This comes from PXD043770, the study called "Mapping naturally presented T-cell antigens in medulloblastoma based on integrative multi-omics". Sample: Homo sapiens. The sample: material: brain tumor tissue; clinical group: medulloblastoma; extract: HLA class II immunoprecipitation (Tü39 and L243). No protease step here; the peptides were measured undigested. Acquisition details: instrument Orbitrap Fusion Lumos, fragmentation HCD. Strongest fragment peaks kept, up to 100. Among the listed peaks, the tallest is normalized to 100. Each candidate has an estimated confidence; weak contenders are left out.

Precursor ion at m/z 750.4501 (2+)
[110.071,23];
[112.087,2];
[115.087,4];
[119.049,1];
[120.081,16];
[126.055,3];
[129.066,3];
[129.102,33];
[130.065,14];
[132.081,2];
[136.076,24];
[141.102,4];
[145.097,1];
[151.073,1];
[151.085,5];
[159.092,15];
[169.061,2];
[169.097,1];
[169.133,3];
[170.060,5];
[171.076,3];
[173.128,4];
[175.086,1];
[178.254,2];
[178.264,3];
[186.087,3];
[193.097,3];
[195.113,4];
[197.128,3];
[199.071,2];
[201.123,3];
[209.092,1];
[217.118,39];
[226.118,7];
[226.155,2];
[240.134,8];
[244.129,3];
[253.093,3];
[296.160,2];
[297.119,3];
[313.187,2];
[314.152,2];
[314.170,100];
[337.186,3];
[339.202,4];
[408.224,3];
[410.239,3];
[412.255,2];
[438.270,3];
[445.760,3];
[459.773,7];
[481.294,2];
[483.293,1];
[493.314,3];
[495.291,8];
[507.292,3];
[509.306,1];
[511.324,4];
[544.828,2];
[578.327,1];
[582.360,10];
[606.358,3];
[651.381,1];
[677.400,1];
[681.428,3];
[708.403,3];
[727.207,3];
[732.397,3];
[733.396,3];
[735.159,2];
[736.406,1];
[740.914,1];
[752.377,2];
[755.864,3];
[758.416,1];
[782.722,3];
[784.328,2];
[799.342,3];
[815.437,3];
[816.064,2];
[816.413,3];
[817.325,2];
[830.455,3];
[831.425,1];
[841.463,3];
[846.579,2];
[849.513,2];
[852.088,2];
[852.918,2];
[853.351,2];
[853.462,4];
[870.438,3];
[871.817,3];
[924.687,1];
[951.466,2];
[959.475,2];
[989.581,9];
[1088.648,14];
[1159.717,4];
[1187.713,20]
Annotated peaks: 313.187 y3; 197.128 b2; 412.255 b4; 511.324 b5; 582.360 b6; 459.773 b10²⁺; 989.581 b11; 495.291 b11²⁺; 1088.648 b12; 544.828 b12²⁺; 1187.713 b13; 493.314 b5-H2O; 169.133 a2; 1159.717 a13
Top hit: VPSKVAPAPAAVVPPT-[Amidated]
Confidence: 90%
Molecular formula: C70H118N18O18
Mass error: -1.0 ppm
Explained intensity: 16%
Cleavages seen: 8 of 15
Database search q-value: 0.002
Neutral mass: 1498.886 Da
Order not shown by the fragments: V1-P2, S3-K4, P7-A10, P14-T16